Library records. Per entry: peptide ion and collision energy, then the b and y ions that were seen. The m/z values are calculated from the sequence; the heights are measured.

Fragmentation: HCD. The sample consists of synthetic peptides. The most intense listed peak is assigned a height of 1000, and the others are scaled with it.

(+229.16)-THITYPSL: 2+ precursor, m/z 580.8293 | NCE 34
110.071 ... 30 (Imm-H)
132.102 ... 30 (y1)
219.134 ... 220 (y2)
316.187 ... 1000 (y3)
331.218 ... 80 (b1)
341.708 ... 440 (b4++)
423.240 ... 180 (b5++)
468.277 ... 660 (b2)
471.766 ... 70 (b6++)
479.250 ... 120 (y4)
581.361 ... 490 (b3)
682.409 ... 680 (b4)
845.472 ... 470 (b5)

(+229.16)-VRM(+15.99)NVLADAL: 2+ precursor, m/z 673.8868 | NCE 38
132.102 ... 231 (y1)
203.139 ... 308 (y2)
329.239 ... 38 (b1)
423.247 ... 192 (b5++)
479.789 ... 269 (b6++)
485.340 ... 38 (b2)
515.307 ... 115 (b7++)
572.821 ... 1000 (b8++)
608.339 ... 115 (b9++)

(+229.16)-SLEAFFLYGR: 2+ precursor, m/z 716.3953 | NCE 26
175.119 ... 800 (y1)
232.140 ... 200 (y2)
317.202 ... 800 (b1)
395.204 ... 200 (y3)
430.286 ... 600 (b2)
559.329 ... 1000 (b3)
630.366 ... 600 (b4)

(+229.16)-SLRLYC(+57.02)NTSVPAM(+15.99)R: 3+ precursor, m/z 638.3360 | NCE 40
175.119 ... 880 (y1)
245.626 ... 30 (y4++)
293.697 ... 220 (b3++)
317.202 ... 120 (b1)
350.239 ... 30 (b4++)
430.286 ... 150 (b2)
431.771 ... 80 (b5++)
490.244 ... 80 (y4)
511.786 ... 80 (b6++)
568.808 ... 200 (b7++)
589.313 ... 40 (y5)
619.332 ... 380 (b8++)
662.848 ... 1000 (b9++)
676.345 ... 40 (y6)
712.382 ... 450 (b10++)
760.908 ... 40 (b11++)
796.427 ... 100 (b12++)
862.535 ... 20 (b5)
1022.565 ... 30 (b6)
1136.608 ... 40 (b7)
1237.656 ... 60 (b8)
1324.688 ... 130 (b9)
1423.756 ... 70 (b10)

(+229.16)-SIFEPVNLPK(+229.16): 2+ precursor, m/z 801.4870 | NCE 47
317.202 ... 1000 (b1)
376.276 ... 210 (y1)
430.286 ... 510 (b2)
473.328 ... 650 (y2)
577.355 ... 250 (b3)
586.413 ... 40 (y3)
700.456 ... 20 (y4)
706.397 ... 270 (b4)
803.450 ... 50 (b5)
896.577 ... 10 (y6)
902.518 ... 20 (b6)
1016.561 ... 20 (b7)

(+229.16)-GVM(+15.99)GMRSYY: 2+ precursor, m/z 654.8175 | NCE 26
182.081 ... 500 (y1)
287.192 ... 230 (b1)
345.145 ... 220 (y2)
386.260 ... 270 (b2)
439.233 ... 770 (b6++)
482.749 ... 370 (b7++)
533.295 ... 310 (b3)
564.281 ... 1000 (b8++)
590.317 ... 250 (b4)
721.357 ... 330 (b5)
776.340 ... 350 (y6)
923.375 ... 380 (y7)

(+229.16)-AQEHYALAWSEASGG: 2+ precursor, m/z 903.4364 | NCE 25
220.093 ... 40 (y3)
291.130 ... 50 (y4)
420.173 ... 40 (y5)
507.205 ... 140 (y6)
521.780 ... 420 (b7++)
557.298 ... 1000 (b8++)
558.308 ... 50 (b3)
650.338 ... 400 (b9++)
693.284 ... 150 (y7)
693.854 ... 360 (b10++)
695.367 ... 120 (b4)
758.375 ... 720 (b11++)
764.321 ... 90 (y8)
793.894 ... 980 (b12++)
837.410 ... 430 (b13++)
858.431 ... 180 (b5)
865.920 ... 120 (b14++)
929.468 ... 250 (b6)
1042.552 ... 350 (b7)
1113.589 ... 430 (b8)
1299.668 ... 160 (b9)
1386.700 ... 20 (b10)

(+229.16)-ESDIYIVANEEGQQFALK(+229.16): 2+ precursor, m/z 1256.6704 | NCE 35
359.213 ... 150 (b1)
376.276 ... 470 (y1)
446.245 ... 70 (b2)
489.360 ... 270 (y2)
560.397 ... 280 (y3)
561.272 ... 1000 (b3)
674.356 ... 500 (b4)
707.465 ... 230 (y4)
835.524 ... 150 (y5)
837.419 ... 890 (b5)
950.503 ... 740 (b6)
963.582 ... 50 (y6)
1020.604 ... 240 (y7)
1049.572 ... 510 (b7)
1120.609 ... 220 (b8)
1149.646 ... 140 (y8)
1234.652 ... 90 (b9)
1278.689 ... 100 (y9)
1363.694 ... 100 (b10)
1392.732 ... 180 (y10)
1463.769 ... 330 (y11)
1492.737 ... 80 (b11)
1549.758 ... 30 (b12)
1562.838 ... 220 (y12)
1675.922 ... 80 (y13)
1677.817 ... 40 (b13)
1805.875 ... 40 (b14)
1838.985 ... 70 (y14)
1952.069 ... 40 (y15)